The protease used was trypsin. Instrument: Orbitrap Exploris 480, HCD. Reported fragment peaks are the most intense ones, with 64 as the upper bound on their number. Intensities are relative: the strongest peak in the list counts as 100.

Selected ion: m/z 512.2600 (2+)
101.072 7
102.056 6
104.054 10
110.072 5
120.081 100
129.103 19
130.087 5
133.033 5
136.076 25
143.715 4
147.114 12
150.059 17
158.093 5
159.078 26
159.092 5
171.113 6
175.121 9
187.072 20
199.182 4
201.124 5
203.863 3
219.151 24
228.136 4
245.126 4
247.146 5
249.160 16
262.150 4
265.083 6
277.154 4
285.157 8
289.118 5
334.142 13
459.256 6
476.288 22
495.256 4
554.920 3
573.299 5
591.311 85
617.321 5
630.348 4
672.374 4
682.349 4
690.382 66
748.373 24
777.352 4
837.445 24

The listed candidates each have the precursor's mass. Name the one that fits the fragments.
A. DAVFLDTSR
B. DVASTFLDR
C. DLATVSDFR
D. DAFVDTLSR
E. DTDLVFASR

The answer is D. The b and y ion matches total 5 for A, 1 for B, 1 for C, 8 for D and 2 for E.

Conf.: confident
Fragment ions: {"immonium F": 120.081, "y1-NH3": 158.093, "a2": 159.078, "y1": 175.121, "b2": 187.072, "LS internal": 201.124, "FV-CO internal": 219.151, "y2-NH3": 245.126, "FV internal": 247.146, "y2": 262.150, "b3": 334.142, "y4-NH3": 459.256, "y4": 476.288, "y5-H2O": 573.299, "y5": 591.311, "y6-H2O": 672.374, "y6": 690.382, "y7": 837.445}